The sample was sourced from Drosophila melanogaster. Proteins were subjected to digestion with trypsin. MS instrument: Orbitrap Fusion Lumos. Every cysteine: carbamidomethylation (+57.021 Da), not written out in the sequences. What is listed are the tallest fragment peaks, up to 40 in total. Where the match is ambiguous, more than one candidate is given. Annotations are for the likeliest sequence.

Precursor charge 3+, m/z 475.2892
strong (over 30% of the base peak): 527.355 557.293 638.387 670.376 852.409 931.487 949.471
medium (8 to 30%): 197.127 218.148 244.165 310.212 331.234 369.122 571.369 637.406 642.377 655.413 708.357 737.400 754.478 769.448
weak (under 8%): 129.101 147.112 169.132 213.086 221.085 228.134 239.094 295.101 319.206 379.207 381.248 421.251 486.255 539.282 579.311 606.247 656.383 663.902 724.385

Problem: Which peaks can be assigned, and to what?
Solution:
ion	m/z
y1	147.11
y2	218.15
y3	331.23
y5	527.36
y6	655.41
y7	754.48
b4	486.26
b5	557.29
b6	670.38
b7	769.45
y1-H2O	129.10
y6-NH3	638.39
b5-H2O	539.28
a6	642.38
internal PV-CO	169.13
internal PV	197.13
internal VQ	228.13
internal PVI	310.21
internal PVIA	381.25

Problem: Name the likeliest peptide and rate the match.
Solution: KDLEAIVQPVIAK
Est. probability: 0.99
Other possibilities: none in contention

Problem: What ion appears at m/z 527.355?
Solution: The ion y5 accounts for m/z 527.355: the last 5 residues (PVIAK), charge 1+.